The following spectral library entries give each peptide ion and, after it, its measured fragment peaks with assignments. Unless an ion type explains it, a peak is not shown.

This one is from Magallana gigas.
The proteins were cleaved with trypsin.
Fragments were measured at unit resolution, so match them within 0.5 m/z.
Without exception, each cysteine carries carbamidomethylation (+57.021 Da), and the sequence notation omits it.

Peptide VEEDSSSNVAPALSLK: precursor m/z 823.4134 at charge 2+
347.40 = 13% "y3"
358.20 = 4% "b3"
460.39 = 3% "y4"
473.31 = 5% "b4"
531.33 = 4% "y5"
532.25 = 5% "a5"
628.40 = 97% "y6"
629.37 = 31% "y6 isotope"
647.21 = 4% "b6"
699.48 = 100% "y7"
700.51 = 25% "y7 isotope"
706.29 = 4% "a7"
709.44 = 19% "y14++"
798.52 = 20% "y8"
799.65 = 5% "y8 isotope"
814.55 = 19% "parent-H2O++"
848.22 = 6% "b8"
912.53 = 23% "y9"
913.46 = 9% "y9 isotope"
929.39 = 12% "b9-H2O"
947.34 = 46% "b9"
948.36 = 16% "b9 isotope"
982.52 = 6% "y10-NH3"
999.50 = 16% "y10"
1000.41 = 16% "b10-H2O"
1018.37 = 33% "b10"
1019.35 = 11% "b10 isotope"
1086.59 = 12% "y11"
1087.57 = 10% "y11 isotope"
1173.61 = 11% "y12"
1174.54 = 5% "y12 isotope"
1186.58 = 3% "b12"
1282.56 = 3% "b13-NH3"
1288.69 = 6% "y13"
1289.65 = 5% "y13 isotope"
1299.51 = 17% "b13"
1300.56 = 5% "b13 isotope"
1369.61 = 4% "b14-NH3"
1417.74 = 5% "y14"
1499.65 = 3% "b15"
Match confidence: 99%

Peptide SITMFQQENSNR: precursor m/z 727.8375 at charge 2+
302.17 = 10% "b3"
415.24 = 9% "b4-H2O"
490.21 = 25% "y4"
562.15 = 16% "b5-H2O"
577.33 = 16% "y9++"
580.21 = 10% "b5"
619.26 = 65% "y5"
620.41 = 7% "y5 isotope"
627.86 = 100% "y10++"
708.30 = 22% "b6"
718.58 = 76% "parent-H2O++"
747.26 = 41% "y6"
748.16 = 8% "y6 isotope"
836.39 = 8% "b7"
837.37 = 6% "b7 isotope"
858.30 = 12% "y7-NH3"
875.34 = 38% "y7"
876.32 = 20% "y7 isotope"
947.47 = 8% "b8-H2O"
965.34 = 10% "b8"
1005.39 = 9% "y8-NH3"
1022.36 = 45% "y8"
1023.35 = 20% "y8 isotope"
1079.46 = 7% "b9"
1153.40 = 12% "y9"
1254.48 = 11% "y10"
Match confidence: 99%

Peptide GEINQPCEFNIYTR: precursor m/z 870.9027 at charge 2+
397.22 = 8% "b4-NH3"
439.24 = 37% "y3"
440.25 = 11% "y3 isotope"
524.20 = 7% "b5-H2O"
525.19 = 13% "b5-NH3"
542.18 = 35% "b5"
552.32 = 9% "y4"
666.31 = 17% "y5"
721.58 = 23% "y11++"
813.39 = 17% "y6"
928.37 = 5% "b8"
942.33 = 6% "y7"
1199.47 = 100% "y9"
1285.50 = 5% "b11-NH3"
1302.51 = 8% "b11"
1327.57 = 6% "y10"
Match confidence: 99%